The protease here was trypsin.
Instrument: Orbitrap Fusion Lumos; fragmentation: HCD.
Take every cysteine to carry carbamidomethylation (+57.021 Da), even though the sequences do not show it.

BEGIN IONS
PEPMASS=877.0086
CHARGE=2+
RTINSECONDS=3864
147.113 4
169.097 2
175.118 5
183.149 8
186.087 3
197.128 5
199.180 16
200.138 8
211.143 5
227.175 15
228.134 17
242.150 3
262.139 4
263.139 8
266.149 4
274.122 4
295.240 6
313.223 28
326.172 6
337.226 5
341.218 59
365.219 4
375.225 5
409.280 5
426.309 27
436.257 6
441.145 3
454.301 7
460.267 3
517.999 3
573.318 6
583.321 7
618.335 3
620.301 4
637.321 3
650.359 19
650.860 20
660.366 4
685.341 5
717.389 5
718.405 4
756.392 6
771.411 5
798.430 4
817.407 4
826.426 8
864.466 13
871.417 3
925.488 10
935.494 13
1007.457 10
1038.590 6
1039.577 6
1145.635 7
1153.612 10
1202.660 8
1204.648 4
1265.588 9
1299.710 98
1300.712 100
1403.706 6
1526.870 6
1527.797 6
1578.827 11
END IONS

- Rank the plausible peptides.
  ILGGIPGPIAFGWVIDK
Probability: 0.99

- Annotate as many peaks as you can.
  y1: 147.113
y2: 262.139
y3: 375.225
y5: 660.366
y6: 717.389
y7: 864.466
y8: 935.494
y10: 1145.635
y10²⁺: 573.318
y11: 1202.660
y12: 1299.710
y12²⁺: 650.359
b2: 227.175
b4: 341.218
b5: 454.301
a2: 199.180
a4: 313.223
a5: 426.309
internal-LGG: 228.134
internal-IPGP: 365.219
internal-PGPIA: 436.257
internal-PGPIAF: 583.321
y12²⁺ 13C: 650.860
y12 13C: 1300.712

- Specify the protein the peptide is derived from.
  Solute carrier organic anion transporter family member 4A1 (SLCO4A1, Q96BD0), residues 624 to 640.